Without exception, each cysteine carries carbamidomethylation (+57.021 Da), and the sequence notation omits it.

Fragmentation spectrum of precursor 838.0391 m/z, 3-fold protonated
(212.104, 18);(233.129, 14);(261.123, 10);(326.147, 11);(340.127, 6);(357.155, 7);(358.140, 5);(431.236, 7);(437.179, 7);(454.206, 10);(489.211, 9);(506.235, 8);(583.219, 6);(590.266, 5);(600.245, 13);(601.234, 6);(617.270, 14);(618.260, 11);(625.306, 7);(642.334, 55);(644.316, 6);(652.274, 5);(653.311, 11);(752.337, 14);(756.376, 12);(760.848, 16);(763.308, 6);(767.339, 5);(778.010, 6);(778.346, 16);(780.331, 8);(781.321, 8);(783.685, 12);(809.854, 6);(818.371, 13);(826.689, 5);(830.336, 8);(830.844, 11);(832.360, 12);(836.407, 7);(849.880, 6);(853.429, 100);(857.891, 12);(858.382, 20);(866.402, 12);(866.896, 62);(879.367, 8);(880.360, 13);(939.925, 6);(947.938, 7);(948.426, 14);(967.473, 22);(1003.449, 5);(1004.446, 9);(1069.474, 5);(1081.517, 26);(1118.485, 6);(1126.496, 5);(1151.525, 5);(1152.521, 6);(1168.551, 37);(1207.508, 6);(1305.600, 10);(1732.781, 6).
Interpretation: YPNNQYPN[+0.9840]SQHSNNPNPNQQR 0.98
Modifications: deamidation on N8
Elemental formula: C104H150N36O38
Theoretical neutral mass: 2511.0912 Da
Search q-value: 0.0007
Protein: EGF-like domain-containing protein (LOC113523011, A0A6J3C0D9)
Position in protein: 470-490
Taxon: Galleria mellonella
Neutral mass: 2511.095 Da
Order taken from the database: S9-Q10, P17-N18, Q19-R21
Fragment assignments: y7 = 853.429 | y15++ = 866.896 | y5 = 642.334 | y10 = 1168.551 | y9 = 1081.517 | y8 = 967.473 | y15-NH3++ = 858.382 | int(PN) = 212.104 | y13++ = 760.848 | y16++ = 948.426 | y13-NH3++ = 752.337 | a2 = 233.129 | b5 = 617.270 | y14++ = 818.371 | b5-NH3 = 600.245 | y15-H2O++ = 857.891 | y6 = 756.376 | y20+++ = 783.685 | precursor-NH3+++ = 832.360 | y11++ = 653.311 | int(PNN) = 326.147 | b14++ isotope = 830.844 | b2 = 261.123 | int(PNNQ) = 454.206 | y11 = 1305.600 | b4 = 489.211 | b6 = 780.331 | b14++ = 830.336 | y3 = 431.236 | y5-NH3 = 625.306 | y7-NH3 = 836.407 | b3-H2O = 357.155 | y14-NH3++ = 809.854 | b6-NH3 = 763.308 | y10-NH3 isotope = 1152.521 | b10 = 1207.508 | y15 = 1732.781 | y18++ = 1069.474 | y10-NH3 = 1151.525 | y19++ = 1126.496 | int(PN[+0.9840]SQHS) = 652.274 | y17-H2O++ = 1003.449 | b3-NH3 = 358.140

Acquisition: Derived from Galleria mellonella. Conditions of this sample: material: saliva; time: larva; medium: beeswax. Digested with trypsin. Data acquired on Q Exactive HF.